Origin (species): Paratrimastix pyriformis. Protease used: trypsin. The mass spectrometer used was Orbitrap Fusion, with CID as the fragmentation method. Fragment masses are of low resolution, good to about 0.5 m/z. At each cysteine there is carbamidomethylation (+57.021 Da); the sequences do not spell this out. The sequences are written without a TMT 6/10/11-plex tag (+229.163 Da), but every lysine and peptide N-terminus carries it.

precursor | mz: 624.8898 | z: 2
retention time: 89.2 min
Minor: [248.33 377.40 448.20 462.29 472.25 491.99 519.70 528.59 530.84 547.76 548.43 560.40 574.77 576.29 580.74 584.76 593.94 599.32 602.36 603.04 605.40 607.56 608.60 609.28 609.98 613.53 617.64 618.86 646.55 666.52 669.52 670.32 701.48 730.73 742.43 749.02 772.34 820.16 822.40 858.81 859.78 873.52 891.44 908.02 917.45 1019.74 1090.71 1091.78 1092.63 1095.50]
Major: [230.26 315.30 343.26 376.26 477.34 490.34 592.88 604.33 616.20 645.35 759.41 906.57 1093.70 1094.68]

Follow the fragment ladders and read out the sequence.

Precursor: m/z 624.8898; charge: 2+; neutral mass: 1247.765 Da.

In the y series, reading runs from the C-terminus and begins at water plus a proton (19.018):
y1 376.26: +357.24 = K(+229.16)
y2 477.34: +101.08 = T
y3 548.43: +71.09 = A
y4 645.35: +96.92 = P
y5 759.41: +114.06 = N
y6 906.57: +147.16 = F
MH+ minus the last y ion: 342.20 = L/I with the terminal +229.16

The b ions, taken from the N-terminus, build up from a proton (1.007):
b1 343.26: +342.25 = L/I with the terminal +229.16
b2 490.34: +147.08 = F
b3 604.33: +113.99 = N
b4 701.48: +97.15 = P
b5 772.34: +70.86 = A
b6 873.52: +101.18 = T
From the last b ion up to MH+ less water: 357.24 = K(+229.16)

The peptide assignment is LFNPATK, for which the calculated mass is 1247.764 Da. The mass differences alone cannot distinguish L from I.

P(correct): 99%
Explained peaks: 315.30 (a1) | 343.26 (b1) | 376.26 (y1) | 377.40 (y1 M+1) | 462.29 (a2) | 472.25 (b2-H2O) | 477.34 (y2) | 490.34 (b2) | 548.43 (y3) | 576.29 (a3) | 604.33 (b3) | 605.40 (b3 M+1) | 616.20 (parent-H2O²⁺) | 645.35 (y4) | 701.48 (b4) | 742.43 (y5-NH3) | 759.41 (y5) | 772.34 (b5) | 873.52 (b6) | 906.57 (y6)